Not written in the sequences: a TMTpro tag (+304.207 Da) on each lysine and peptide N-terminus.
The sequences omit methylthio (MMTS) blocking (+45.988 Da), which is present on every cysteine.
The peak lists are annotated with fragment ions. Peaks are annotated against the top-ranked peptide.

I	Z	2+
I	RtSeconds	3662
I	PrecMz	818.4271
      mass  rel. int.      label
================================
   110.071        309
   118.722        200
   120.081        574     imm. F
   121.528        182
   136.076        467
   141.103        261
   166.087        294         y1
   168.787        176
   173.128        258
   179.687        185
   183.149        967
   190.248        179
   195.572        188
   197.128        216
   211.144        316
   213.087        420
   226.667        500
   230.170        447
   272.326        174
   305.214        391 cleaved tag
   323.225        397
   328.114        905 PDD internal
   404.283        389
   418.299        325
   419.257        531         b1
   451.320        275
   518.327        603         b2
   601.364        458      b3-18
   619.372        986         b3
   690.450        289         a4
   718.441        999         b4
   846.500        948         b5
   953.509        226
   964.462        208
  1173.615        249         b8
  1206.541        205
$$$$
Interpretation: NVTVQPDDPISF (prob. 0.99)
PTMs: only the fixed ones
Elemental formula: C67[13C]7H115N15[15N]2O24
Backbone bonds with an ion: 7 of 11
Protein match: Coatomer subunit beta (COPB1, P53618)
Order not fixed by the main ion series: P6-D8, P9-S11

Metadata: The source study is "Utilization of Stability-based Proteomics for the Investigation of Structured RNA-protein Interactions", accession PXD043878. The sample material stems from Homo sapiens. Conditions of this sample: strain: LNCaP; material: nuclear lysate. The sample was digested using trypsin. Fragmentation: HCD; instrument: Orbitrap Exploris 480.